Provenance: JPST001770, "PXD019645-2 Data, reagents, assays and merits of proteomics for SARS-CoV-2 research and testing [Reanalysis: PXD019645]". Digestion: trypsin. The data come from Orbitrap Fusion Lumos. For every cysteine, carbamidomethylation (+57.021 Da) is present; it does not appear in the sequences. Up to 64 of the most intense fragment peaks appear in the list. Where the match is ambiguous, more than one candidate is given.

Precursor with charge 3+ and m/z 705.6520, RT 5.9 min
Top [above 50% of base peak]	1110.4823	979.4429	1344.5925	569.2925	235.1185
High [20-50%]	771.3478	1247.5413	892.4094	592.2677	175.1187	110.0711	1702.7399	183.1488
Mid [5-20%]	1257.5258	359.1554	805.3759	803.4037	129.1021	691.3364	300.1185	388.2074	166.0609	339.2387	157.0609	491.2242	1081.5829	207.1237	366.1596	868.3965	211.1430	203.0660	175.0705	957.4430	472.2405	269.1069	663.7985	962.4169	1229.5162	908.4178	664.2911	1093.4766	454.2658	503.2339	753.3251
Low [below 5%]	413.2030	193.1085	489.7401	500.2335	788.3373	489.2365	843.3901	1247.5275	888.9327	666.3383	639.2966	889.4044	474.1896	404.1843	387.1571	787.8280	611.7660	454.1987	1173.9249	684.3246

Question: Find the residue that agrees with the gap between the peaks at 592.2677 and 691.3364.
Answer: The gap comes to 99.0687. The residue that fits is valine (V), residue mass 99.0684.

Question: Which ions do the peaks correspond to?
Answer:
175.1187: y1+
404.1843: y3+
491.2242: y4+
592.2677: y5+
691.3364: y6+
805.3759: y7+
892.4094: y8+
979.4429: y9+
1110.4823: y10+
1247.5413: y11+
1344.5925: y12+
787.8280: y14++
1702.7399: y15+
908.4178: y16++
203.0660: b2+
300.1185: b3+
413.2030: b4+
771.3478: b7+
868.3965: b8+
503.2339: b9++
387.1571: y3-NH3+
474.1896: y4-NH3+
962.4169: y9-NH3+
663.7985: y12-H2O++
664.2911: y12-NH3++
639.2966: b6-NH3+
175.0705: a2+
183.1488: int PL-CO
207.1237: int PH-CO
211.1430: int PL
235.1185: int PH
269.1069: int HM
339.2387: int PLK
359.1554: int KDD
366.1596: int PHM
454.2658: int DPLK
472.2405: int LKDD
569.2925: int PLKDD
110.0711: imm(H)

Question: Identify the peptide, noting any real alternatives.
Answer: SDPLKDDPHMSSNVTSNDR
ID confidence: 0.99

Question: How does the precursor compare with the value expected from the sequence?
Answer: Error +0.3 ppm vs. calculated m/z 705.6518.

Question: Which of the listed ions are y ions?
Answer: y1, y3, y4, y5, y6, y7, y8, y9, y10, y11, y12, y14, y15 and y16.

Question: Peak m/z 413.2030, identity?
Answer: Assignment for m/z 413.2030: b4+, i.e. the first 4 residues (SDPL), charge 1+.

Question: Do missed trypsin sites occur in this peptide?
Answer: Yes, 1: after K5.